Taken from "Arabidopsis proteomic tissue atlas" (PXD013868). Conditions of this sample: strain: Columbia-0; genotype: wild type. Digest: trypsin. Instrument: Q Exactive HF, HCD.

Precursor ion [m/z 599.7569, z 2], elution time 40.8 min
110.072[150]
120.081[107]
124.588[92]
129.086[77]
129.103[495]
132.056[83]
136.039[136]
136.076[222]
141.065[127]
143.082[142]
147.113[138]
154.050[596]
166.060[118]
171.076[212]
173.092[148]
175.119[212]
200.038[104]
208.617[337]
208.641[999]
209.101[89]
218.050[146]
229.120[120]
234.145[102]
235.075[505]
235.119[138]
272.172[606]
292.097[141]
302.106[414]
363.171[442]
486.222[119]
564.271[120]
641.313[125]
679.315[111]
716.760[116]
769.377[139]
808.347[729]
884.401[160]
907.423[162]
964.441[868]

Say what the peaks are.
y1 +R	175.119
y2 +P	272.172
y6	808.347
y7 +V	907.423
y8 +G	964.441
b2 +SM[Oxidation]	235.075
b3 +G	292.097
b2-CH4SO	171.076
immonium Y	136.076

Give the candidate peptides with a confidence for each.
SM[Oxidation]GVEDYEPR
P(correct): 0.99